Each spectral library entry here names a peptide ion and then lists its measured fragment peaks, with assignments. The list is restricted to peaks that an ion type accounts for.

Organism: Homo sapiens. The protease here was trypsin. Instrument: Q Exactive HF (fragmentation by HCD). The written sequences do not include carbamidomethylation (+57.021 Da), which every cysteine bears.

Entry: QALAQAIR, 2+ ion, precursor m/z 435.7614
[101.071,155] [a1] / [158.092,132] [y1-NH3] / [172.108,175] [a2] / [175.119,1000] [y1] / [182.092,301] [b2-H2O]
[200.103,75] [b2] / [288.202,364] [y2] / [295.176,65] [b3-H2O] / [296.159,192] [b3-NH3] / [359.239,290] [y3]
[426.755,686] [precursor-H2O^2+] / [487.300,310] [y4] / [558.336,588] [y5] / [671.418,614] [y6] / [742.453,65] [y7]
Assignment confidence: high, 98%

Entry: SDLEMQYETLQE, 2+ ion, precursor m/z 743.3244
[101.071,294] [imm. Q] / [102.055,117] [imm. E] / [130.050,252] [y1-H2O] / [136.076,119] [imm. Y] / [148.060,492] [y1]
[175.071,60] [a2] / [203.066,228] [b2] / [258.108,1000] [y2-H2O] / [259.091,727] [y2-NH3] / [276.119,559] [y2]
[316.150,312] [b3] / [343.198,122] [int(TLQ)] / [358.161,83] [int(DLE)] / [371.139,124] [int(EMQ-H2O)] / [372.177,74] [y3-NH3]
[376.151,144] [int(YET-H2O)] / [389.147,78] [int(EMQ)] / [389.202,103] [y3] / [394.159,153] [int(YET)] / [417.198,88] [a4]
[421.173,71] [int(QYE)] / [423.167,61] [int(MQY)] / [427.180,122] [b4-H2O] / [445.192,463] [b4] / [473.225,68] [y4-NH3]
[490.249,66] [y4] / [552.211,77] [int(EMQY)] / [576.233,173] [b5] / [704.291,147] [b6] / [867.357,112] [b7]
[1079.430,66] [b9-H2O]
Assignment confidence: high, 99%

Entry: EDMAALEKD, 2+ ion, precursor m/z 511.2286
[102.055,267] [a1] / [104.053,729] [imm. M] / [217.082,387] [a2] / [227.066,325] [b2-H2O] / [245.077,751] [b2]
[256.166,126] [int(AAL)] / [262.140,1000] [y2] / [314.172,99] [int(ALE)] / [358.106,956] [b3-H2O] / [373.171,330] [y3-H2O]
[376.115,92] [b3] / [385.208,103] [int(AALE)] / [391.181,441] [y3] / [429.144,570] [b4-H2O] / [500.179,139] [b5-H2O]
[504.267,454] [y4] / [575.303,623] [y5] / [646.339,450] [y6] / [777.380,158] [y7]
Assignment confidence: high, 99%